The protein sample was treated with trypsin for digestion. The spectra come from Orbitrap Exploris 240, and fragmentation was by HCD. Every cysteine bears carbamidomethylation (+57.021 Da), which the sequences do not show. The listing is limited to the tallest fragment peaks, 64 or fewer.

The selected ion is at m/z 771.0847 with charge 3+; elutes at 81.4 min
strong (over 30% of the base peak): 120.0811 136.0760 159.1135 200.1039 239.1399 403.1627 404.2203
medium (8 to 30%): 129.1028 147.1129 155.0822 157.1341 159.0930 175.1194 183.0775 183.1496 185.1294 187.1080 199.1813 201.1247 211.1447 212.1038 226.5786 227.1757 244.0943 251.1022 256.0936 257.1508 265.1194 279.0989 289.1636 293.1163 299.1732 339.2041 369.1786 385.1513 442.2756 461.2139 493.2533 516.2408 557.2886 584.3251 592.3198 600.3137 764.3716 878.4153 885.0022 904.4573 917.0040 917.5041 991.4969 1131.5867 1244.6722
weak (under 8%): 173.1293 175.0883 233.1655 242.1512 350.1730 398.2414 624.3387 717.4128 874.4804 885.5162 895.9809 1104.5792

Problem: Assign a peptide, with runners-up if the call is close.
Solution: {"AQVVWPIVGQEILNGDVGGGFR": "99%"}

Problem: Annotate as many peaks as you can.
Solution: 120.0811 = immonium F, 200.1039 = b2, 878.4153 = y9, 299.1732 = b3, 991.4969 = y10, 764.3716 = y8, 175.1194 = y1, 592.3198 = y6, 159.0930 = immonium W, 493.2533 = y5, 584.3251 = b5, 183.0775 = b2-NH3, 1104.5792 = y11, 624.3387 = internal-PIVGQE, 398.2414 = b4

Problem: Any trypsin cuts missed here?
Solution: There are none.